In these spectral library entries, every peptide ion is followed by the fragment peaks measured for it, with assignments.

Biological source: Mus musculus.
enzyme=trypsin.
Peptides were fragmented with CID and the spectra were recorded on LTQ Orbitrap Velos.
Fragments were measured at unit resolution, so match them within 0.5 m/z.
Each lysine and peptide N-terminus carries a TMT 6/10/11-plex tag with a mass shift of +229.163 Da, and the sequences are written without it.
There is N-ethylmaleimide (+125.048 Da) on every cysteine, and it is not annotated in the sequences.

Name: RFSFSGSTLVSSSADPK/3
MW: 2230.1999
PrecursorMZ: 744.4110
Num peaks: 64
376.29 4 y1
472.33 4
473.31 63 y2
474.25 19 y2 M+1
529.79 2
550.53 5 b8^2
588.35 8 y3
589.41 3 y3 M+1
593.30 5
598.19 3
607.09 24 b9^2
656.56 32 b10^2
657.32 8
659.42 7 y4
660.43 4 y4 M+1
677.74 2
690.25 2
691.33 4
699.82 11 b11^2
700.49 14
701.72 3
711.69 2
712.81 6
715.02 2
717.04 3
722.29 4
723.14 11
723.92 11
725.14 2
725.77 2
726.65 2
729.65 4
730.46 5
732.73 5
734.52 7
735.49 3
773.48 2
778.16 10 b13-18^2
778.98 3
786.68 12 b13^2
787.48 14
788.88 3
807.88 2
813.64 9 b14-18^2
814.44 2
815.73 4
822.72 18 b14^2
823.50 3
833.47 5 y6
862.27 4
870.76 2
871.46 5
880.20 100 b15^2
880.98 26
882.12 3
920.42 15 y7
921.42 6 y7 M+1
1001.52 2
1019.55 4 y8
1020.51 2 y8 M+1
1039.15 5
1059.69 2
1212.60 2 b9
1312.61 2
Confidence in the match: 0.99

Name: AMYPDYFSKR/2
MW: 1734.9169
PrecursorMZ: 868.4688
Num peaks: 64
301.18 11 b1
404.33 5 a2
432.22 21 b2
433.24 3 b2 M+1
465.43 7 y5^2
567.28 13 a3
571.31 4 y7^2
595.33 31 b3
596.30 5 b3 M+1
652.91 5 y8^2
766.46 5 y4
772.53 5
781.55 6
782.42 5
789.71 16
790.45 48
791.48 12
806.63 4
807.35 83 b5
808.40 15 b5 M+1
809.47 3
824.50 7
825.51 7
828.85 5
829.72 4
833.09 3
835.63 6
836.54 7
837.41 21
838.40 39
839.46 12
844.16 5
846.54 22
847.59 7
850.52 6
851.50 10
853.67 7
859.62 35 precursor-18^2
860.51 9
877.43 4
912.52 6 y5-17
929.50 100 y5
930.48 15 y5 M+1
931.50 7
970.37 4 b6
985.50 5
1044.61 4 y6
1081.54 4
1124.58 4 y7-17
1141.51 65 y7
1142.54 13 y7 M+1
1143.58 6
1304.57 19 y8
1305.60 4 y8 M+1
1435.65 14 y9
1437.66 4
1506.61 6
1561.62 7
1577.68 13
1578.70 14
1579.69 14
1580.69 16
1581.76 15
1582.75 4
Confidence in the match: 0.99